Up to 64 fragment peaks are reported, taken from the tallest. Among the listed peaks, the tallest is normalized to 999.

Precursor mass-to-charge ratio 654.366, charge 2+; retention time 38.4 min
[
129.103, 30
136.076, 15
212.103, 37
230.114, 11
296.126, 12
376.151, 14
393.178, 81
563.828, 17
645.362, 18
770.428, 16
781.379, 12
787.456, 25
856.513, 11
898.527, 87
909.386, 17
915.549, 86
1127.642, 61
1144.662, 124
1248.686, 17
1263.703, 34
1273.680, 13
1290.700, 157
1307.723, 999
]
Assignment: RTRIPYKPNY - 99%
PTMs: none
Chemical formula: C60H94N18O15
Calculated monoisotopic mass: 1306.7146 Da
Intensity explained: 73%
Protein match: Oxysterol-binding protein 1 (OSBP, P22059)
Precursor neutral mass: 1306.717 Da
Residues whose order the peaks leave open: R1-I4, P5-Y6
Fragment matches: [(1307.72, "precursor"), (898.53, "b7-NH3"), (915.55, "b7"), (393.18, "y3"), (787.46, "b6"), (645.36, "precursor-H2O 2+"), (563.83, "b9 2+"), (770.43, "b6-NH3"), (136.08, "Imm-Y"), (376.15, "y3-NH3"), (781.38, "y6"), (296.13, "y2")]

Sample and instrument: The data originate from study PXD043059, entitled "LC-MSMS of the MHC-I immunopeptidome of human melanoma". Sampled organism(s): Homo sapiens. Experimental condition: extract: MHC class I immunoprecipitated peptides. Take into account that no protease digestion was applied to these peptides. Instrument of acquisition: orbitrap.